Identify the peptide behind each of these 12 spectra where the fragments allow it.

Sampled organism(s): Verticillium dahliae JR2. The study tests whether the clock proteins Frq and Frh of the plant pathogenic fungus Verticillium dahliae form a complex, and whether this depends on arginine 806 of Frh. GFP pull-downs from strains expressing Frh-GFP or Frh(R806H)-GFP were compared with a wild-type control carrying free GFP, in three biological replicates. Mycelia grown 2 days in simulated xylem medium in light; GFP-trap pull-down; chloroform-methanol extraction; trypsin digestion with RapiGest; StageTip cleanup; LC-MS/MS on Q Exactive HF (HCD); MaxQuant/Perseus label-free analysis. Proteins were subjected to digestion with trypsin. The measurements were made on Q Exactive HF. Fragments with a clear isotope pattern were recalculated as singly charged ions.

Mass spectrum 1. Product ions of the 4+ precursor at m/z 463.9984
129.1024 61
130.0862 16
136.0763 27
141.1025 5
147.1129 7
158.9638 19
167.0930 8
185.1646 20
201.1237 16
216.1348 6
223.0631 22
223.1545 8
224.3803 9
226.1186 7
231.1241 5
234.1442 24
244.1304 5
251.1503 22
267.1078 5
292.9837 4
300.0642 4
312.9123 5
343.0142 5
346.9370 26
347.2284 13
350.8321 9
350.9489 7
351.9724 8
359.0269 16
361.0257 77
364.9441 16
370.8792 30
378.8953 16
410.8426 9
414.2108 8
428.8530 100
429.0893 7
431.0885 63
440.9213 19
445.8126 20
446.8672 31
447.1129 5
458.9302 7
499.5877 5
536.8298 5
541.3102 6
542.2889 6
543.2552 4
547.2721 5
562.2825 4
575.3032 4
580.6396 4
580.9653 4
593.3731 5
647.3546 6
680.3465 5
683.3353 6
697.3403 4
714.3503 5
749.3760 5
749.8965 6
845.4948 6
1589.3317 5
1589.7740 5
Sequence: IDKHLYHELYH[Carbamidomethyl]LSK, 40%; or IDKHLYH[Carbamidomethyl]ELYHLSK, 20%; or [Carbamidomethyl]-IDKHLYHELYHLSK, 5%; or IDKHLYHE[Carbamidomethyl]LYHLSK, 5%
These differ only in where the modification sits.
Annotated peaks under the best match:
129.1024 y_1-H2O
130.0862 y_1-NH3
136.0763 imm Y
147.1129 y_1
201.1237 a_2
216.1348 y_2-H2O
234.1442 y_2
347.2284 y_3
499.5877 y_11+++
541.3102 y_4
542.2889 y_8++
575.3032 b_9++
580.6396 y_13+++
680.3465 y_10++

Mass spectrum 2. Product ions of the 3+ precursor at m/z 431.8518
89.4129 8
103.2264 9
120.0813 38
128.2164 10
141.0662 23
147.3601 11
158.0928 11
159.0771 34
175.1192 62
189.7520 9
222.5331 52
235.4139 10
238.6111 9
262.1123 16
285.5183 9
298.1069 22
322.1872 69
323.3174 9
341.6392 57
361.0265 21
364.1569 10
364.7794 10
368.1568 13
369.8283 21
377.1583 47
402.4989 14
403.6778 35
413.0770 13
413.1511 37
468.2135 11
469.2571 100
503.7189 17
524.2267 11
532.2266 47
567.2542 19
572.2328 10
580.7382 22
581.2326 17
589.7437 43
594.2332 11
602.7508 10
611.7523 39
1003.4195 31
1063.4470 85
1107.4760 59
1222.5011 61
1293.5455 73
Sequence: ADTAEALDFFR with a calcium ion in place of two protons (+37.947 Da); the site is not settled, 90%
Annotated peaks:
120.0813 imm F
158.0928 y_1-NH3
159.0771 a_2
175.1192 y_1
322.1872 y_2
368.1568 y_5++
369.8283 y_9+++
403.6778 y_6++
469.2571 y_3
503.7189 y_8++
602.7508 y_10-H2O++
611.7523 y_10++
1107.4760 y_9
1222.5011 y_10
1293.5455 prec

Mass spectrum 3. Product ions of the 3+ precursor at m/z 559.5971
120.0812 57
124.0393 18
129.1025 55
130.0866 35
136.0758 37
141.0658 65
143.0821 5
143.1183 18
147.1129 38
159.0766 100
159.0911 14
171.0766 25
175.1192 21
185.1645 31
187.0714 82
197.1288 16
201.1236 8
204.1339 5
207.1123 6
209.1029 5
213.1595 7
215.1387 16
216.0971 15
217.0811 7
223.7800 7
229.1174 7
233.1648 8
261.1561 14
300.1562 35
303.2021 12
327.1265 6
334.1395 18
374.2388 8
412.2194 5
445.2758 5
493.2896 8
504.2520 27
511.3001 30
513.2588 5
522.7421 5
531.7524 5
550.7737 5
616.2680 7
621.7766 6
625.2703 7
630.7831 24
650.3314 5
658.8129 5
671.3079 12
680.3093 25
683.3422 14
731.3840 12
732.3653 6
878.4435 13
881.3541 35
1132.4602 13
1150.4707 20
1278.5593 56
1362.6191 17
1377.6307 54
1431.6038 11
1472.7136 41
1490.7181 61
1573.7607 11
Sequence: GELVSEVEIGDHAGVK + a calcium ion in place of two protons (+37.947 Da) (site open), 90%
Annotated peaks:
129.1025 y_1-H2O
130.0866 y_1-NH3
147.1129 y_1
159.0766 a_2
185.1645 internal-LV-CO
187.0714 b_2
201.1236 internal-EV-CO
209.1029 internal-HA
213.1595 internal-LV
217.0811 internal-SE
229.1174 internal-EV
300.1562 b_3
303.2021 y_3
374.2388 y_4
511.3001 y_5
522.7421 y_10-H2O++
531.7524 y_10++
630.7831 y_12-H2O++
680.3093 y_13-H2O++
683.3422 y_7
881.3541 b_8
1278.5593 y_12
1377.6307 y_13
1431.6038 b_14
1472.7136 y_14-H2O
1490.7181 y_14

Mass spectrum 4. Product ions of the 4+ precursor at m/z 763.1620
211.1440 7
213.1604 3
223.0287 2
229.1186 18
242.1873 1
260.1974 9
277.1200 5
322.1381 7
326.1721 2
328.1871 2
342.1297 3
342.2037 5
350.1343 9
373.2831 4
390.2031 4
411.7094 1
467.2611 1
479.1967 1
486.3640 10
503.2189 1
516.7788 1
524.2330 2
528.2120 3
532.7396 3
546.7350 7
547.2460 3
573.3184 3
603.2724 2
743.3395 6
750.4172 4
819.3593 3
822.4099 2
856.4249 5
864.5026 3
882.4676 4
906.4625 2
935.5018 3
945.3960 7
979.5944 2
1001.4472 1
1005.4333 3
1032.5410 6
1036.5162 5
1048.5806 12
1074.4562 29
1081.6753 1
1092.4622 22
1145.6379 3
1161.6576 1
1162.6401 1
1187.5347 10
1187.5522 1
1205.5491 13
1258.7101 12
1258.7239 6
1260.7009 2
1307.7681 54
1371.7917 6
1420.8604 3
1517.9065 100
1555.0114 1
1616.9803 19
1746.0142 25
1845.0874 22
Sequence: [Carbamidomethyl]-YEKPEDWSIVEVPLPELRPNDILIK, 50%; or YE[Carbamidomethyl]KPEDWSIVEVPLPELRPNDILIK, 15%
These differ only in where the modification sits.
Annotated peaks under the best match:
211.1440 internal-PL
213.1604 internal-IV
229.1186 internal-VE
242.1873 y_2-H2O
260.1974 y_2
322.1381 a_2
326.1721 internal-EVP
328.1871 internal-VEV
342.1297 internal-PED
342.2037 internal-IVE
350.1343 b_2
373.2831 y_3
486.3640 y_4
503.2189 b_7++
528.2120 internal-PEDW
546.7350 b_8++
603.2724 b_9++
819.3593 b_6
864.5026 y_15-H2O++
979.5944 y_17++
1005.4333 b_7
1074.4562 b_8-H2O
1081.6753 y_9
1092.4622 b_8
1187.5347 b_9-H2O
1205.5491 b_9
1307.7681 y_11
1420.8604 y_12
1517.9065 y_13
1616.9803 y_14
1746.0142 y_15
1845.0874 y_16

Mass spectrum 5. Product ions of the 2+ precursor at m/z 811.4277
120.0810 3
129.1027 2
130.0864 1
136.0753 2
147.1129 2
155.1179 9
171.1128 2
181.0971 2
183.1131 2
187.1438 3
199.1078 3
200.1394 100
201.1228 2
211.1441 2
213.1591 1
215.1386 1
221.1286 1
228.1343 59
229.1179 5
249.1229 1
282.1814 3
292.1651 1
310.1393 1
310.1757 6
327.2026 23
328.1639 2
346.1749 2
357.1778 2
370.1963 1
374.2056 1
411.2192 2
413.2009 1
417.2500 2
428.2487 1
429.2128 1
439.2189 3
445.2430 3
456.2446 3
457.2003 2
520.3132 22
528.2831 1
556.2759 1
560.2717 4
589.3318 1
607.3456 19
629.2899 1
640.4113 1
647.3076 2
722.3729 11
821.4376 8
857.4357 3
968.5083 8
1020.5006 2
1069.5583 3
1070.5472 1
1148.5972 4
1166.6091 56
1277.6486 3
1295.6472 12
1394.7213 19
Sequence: [Carbamidomethyl]-GIVEPTFVDSPLYK, 65%
Annotated peaks:
120.0810 imm F
129.1027 y_1-H2O
130.0864 y_1-NH3
136.0753 imm Y
147.1129 y_1
171.1128 internal-PT-CO
181.0971 internal-PT-H2O
199.1078 internal-PT
200.1394 a_2
201.1228 internal-VE-CO
211.1441 internal-PL
213.1591 internal-IV
221.1286 internal-TF-CO
228.1343 b_2
229.1179 internal-VE
249.1229 internal-TF
292.1651 y_2-H2O
310.1757 y_2
327.2026 b_3
328.1639 internal-PTF-H2O
346.1749 internal-PTF
374.2056 internal-PLY
411.2192 y_7++
413.2009 internal-DSPL
428.2487 a_4
445.2430 internal-PTFV
456.2446 b_4
520.3132 y_4
560.2717 internal-PTFVD
589.3318 y_5-H2O
607.3456 y_5
647.3076 internal-PTFVDS
722.3729 y_6
821.4376 y_7
968.5083 y_8
1069.5583 y_9
1148.5972 y_10-H2O
1166.6091 y_10
1277.6486 y_11-H2O
1295.6472 y_11
1394.7213 y_12

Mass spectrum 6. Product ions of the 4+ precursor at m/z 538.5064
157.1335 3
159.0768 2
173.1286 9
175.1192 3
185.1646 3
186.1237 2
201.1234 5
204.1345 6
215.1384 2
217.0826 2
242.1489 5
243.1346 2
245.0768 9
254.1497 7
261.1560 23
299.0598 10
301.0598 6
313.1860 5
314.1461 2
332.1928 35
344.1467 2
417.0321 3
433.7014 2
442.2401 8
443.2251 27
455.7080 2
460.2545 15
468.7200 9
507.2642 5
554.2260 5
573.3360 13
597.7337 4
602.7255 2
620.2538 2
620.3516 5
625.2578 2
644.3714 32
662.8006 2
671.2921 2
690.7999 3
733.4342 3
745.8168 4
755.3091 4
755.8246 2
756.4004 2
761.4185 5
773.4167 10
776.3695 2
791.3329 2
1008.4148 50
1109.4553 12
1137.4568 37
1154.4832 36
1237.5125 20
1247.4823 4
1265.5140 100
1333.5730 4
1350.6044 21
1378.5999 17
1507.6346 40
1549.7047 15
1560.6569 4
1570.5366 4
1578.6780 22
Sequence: ASLVAC[Carbamidomethyl]PGVDEQLEALQAGGK and a calcium ion in place of two protons (+37.947 Da), position not fixed by the fragments, 90%
Annotated peaks:
159.0768 b_2
173.1286 internal-SL-CO
186.1237 y_2-H2O
201.1234 internal-SL
204.1345 y_2
215.1384 internal-LE-CO
242.1489 internal-QL
243.1346 internal-LE
254.1497 b_3-H2O
261.1560 y_3
313.1860 internal-ALQ
314.1461 internal-QAGG
332.1928 y_4
443.2251 y_5-NH3
460.2545 y_5
573.3360 y_6
644.3714 y_7
773.4167 y_8
1008.4148 b_10
1109.4553 a_11
1137.4568 b_11
1237.5125 a_12
1265.5140 b_12
1350.6044 a_13
1378.5999 b_13
1507.6346 b_14
1549.7047 y_15
1560.6569 b_15-H2O
1578.6780 b_15

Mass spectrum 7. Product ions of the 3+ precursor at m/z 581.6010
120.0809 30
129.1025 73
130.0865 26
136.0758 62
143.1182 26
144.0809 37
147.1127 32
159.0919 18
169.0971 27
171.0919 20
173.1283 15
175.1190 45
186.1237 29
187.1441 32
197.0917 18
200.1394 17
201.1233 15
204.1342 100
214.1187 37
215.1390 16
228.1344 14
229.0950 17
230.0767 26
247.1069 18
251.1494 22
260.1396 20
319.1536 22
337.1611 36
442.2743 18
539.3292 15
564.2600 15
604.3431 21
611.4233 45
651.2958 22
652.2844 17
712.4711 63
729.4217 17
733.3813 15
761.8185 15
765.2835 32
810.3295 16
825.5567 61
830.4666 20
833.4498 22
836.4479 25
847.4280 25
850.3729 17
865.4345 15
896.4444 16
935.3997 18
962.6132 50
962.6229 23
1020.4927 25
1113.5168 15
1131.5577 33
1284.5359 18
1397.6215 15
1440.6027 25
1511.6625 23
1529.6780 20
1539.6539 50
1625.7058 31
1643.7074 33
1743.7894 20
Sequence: VNNLGDNITISSSADGK with a calcium ion in place of two protons (+37.947 Da); the site is not settled, 90%
Annotated peaks:
129.1025 y_1-H2O
130.0865 y_1-NH3
147.1127 y_1
186.1237 a_2
197.0917 b_2-NH3
204.1342 y_2
214.1187 b_2
564.2600 y_6
651.2958 y_7
765.2835 b_7
847.4280 y_9-H2O
865.4345 y_9
1284.5359 y_13-H2O
1397.6215 y_14-H2O
1511.6625 y_15-H2O
1529.6780 y_15
1539.6539 b_15
1625.7058 y_16-H2O
1643.7074 y_16

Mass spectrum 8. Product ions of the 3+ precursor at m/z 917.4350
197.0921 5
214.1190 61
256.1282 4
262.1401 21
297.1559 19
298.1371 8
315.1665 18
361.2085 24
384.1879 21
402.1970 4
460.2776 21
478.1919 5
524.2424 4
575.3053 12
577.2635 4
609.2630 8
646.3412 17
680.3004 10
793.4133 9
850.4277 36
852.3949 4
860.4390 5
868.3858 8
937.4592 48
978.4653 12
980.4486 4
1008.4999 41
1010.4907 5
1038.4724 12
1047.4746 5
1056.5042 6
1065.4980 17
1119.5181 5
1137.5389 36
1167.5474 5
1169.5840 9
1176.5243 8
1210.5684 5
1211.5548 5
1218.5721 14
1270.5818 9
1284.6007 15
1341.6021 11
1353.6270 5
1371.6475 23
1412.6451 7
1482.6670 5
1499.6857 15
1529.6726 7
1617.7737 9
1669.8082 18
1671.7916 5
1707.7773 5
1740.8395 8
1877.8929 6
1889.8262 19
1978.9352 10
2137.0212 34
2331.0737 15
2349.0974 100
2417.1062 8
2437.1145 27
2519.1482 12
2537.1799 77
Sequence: NVTSPN[Deamidated]GTTHAGLQSFEASGFADVVDK, 95%
Annotated peaks:
197.0921 b_2-NH3
214.1190 b_2
262.1401 y_2
297.1559 b_3-H2O
298.1371 b_3-NH3
315.1665 b_3
361.2085 y_3
384.1879 b_4-H2O
402.1970 b_4
460.2776 y_4
575.3053 y_5
609.2630 internal-PN[Deamidated]GTTH
646.3412 y_6
793.4133 y_7
850.4277 y_8
937.4592 y_9
1008.4999 y_10
1119.5181 y_11-H2O
1137.5389 y_11
1218.5721 y_24++
1284.6007 y_12
1353.6270 y_13-H2O
1371.6475 y_13
1482.6670 y_14-NH3
1499.6857 y_14
1669.8082 y_16
1740.8395 y_17
1877.8929 y_18
1978.9352 y_19
2137.0212 y_21
2331.0737 y_23-H2O
2349.0974 y_23
2519.1482 y_25-H2O
2537.1799 y_25

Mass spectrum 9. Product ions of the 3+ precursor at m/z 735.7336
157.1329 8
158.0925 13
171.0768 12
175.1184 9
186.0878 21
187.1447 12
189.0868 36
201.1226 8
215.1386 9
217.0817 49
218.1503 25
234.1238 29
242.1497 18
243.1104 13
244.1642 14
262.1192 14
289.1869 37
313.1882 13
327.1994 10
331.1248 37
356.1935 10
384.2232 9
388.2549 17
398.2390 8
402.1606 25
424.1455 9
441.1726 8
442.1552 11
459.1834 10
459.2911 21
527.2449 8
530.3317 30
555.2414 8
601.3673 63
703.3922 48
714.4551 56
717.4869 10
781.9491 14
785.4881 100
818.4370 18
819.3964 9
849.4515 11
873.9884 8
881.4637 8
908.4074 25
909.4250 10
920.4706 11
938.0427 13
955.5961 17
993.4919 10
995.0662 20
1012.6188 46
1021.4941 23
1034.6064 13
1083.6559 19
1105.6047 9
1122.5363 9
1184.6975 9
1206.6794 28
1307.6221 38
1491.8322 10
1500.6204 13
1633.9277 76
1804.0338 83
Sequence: unknown

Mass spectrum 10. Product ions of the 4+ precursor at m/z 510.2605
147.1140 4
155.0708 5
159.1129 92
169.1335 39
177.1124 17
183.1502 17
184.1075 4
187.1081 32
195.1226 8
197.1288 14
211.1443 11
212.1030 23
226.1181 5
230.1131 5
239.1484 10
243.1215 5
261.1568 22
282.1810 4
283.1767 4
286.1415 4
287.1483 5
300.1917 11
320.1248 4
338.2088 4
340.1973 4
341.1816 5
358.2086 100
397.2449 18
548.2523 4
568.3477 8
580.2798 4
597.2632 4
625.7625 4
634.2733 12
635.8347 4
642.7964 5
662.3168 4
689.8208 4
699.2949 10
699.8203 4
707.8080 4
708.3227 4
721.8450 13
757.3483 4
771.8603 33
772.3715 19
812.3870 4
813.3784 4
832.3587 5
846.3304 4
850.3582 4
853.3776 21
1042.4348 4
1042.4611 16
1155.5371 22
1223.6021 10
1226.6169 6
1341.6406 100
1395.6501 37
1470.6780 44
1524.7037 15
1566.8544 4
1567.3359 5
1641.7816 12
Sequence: SVLPVFGDLFLDEPIPNK with a calcium ion in place of two protons (+37.947 Da); the site is not settled, 90%
Annotated peaks:
147.1140 y_1
159.1129 a_2
169.1335 internal-PV-CO
183.1502 internal-LP-CO
184.1075 internal-PN-CO
187.1081 b_2
197.1288 internal-PV
211.1443 internal-LP
212.1030 internal-PN
261.1568 y_2
282.1810 b_3-H2O
286.1415 internal-GDL
300.1917 b_3
320.1248 internal-FGD
340.1973 y_6-H2O++
341.1816 y_3-NH3
358.2086 y_3
397.2449 b_4
568.3477 y_5
689.8208 y_12-NH3++
771.8603 y_13++
812.3870 y_14-H2O++
832.3587 y_7-H2O
850.3582 y_7
1223.6021 y_10
1341.6406 b_12
1395.6501 y_12
1470.6780 b_13
1524.7037 y_13-H2O
1641.7816 y_14

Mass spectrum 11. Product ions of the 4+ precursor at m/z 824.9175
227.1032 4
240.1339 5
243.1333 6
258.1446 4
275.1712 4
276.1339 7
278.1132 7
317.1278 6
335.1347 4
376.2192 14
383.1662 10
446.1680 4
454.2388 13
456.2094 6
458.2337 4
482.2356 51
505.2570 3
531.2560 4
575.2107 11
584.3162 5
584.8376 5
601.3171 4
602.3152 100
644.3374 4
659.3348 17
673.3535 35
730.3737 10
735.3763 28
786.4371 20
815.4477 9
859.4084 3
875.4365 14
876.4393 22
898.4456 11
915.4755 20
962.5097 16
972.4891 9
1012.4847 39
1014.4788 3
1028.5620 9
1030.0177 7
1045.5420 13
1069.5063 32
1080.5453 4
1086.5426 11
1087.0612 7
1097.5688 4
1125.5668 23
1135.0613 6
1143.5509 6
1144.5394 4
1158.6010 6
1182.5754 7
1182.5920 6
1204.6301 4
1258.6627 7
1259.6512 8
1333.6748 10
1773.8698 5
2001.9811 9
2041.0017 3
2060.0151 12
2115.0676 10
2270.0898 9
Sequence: unassigned

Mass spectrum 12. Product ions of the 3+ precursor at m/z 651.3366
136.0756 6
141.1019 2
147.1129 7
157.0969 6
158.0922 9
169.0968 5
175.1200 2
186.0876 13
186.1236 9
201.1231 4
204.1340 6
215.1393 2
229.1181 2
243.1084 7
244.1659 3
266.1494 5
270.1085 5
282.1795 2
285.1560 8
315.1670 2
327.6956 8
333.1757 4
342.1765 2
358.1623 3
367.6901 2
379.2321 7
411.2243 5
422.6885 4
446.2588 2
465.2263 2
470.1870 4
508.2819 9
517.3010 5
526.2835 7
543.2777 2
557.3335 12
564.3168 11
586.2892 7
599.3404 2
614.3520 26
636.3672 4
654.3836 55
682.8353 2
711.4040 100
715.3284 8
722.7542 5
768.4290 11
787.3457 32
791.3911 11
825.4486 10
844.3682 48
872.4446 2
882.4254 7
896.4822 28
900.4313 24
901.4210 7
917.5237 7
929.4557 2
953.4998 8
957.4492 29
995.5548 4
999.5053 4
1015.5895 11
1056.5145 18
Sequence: [Carbamidomethyl]-DGEKVEEIVGANPPALEK, 50%; or DGEK[Carbamidomethyl]VEEIVGANPPALEK, 5%; or DGEKVEEIVGANPPALE[Carbamidomethyl]K, 5%; or DGEKVEEIVGANPPALEK[Carbamidomethyl], 5%
These differ only in where the modification sits.
Annotated peaks under the best match:
147.1129 y_1
243.1084 internal-GAN
266.1494 internal-PPA
282.1795 internal-PAL
315.1670 internal-GEK
327.6956 y_6++
342.1765 internal-VGAN
358.1623 b_6++
379.2321 internal-PPAL
411.2243 y_8-H2O++
422.6885 b_7++
470.1870 b_4-NH3
557.3335 y_5
586.2892 b_5
636.3672 y_6-H2O
654.3836 y_6
715.3284 b_6
768.4290 y_7
844.3682 b_7
896.4822 y_9
929.4557 a_8
957.4492 b_8
995.5548 y_10
1056.5145 b_9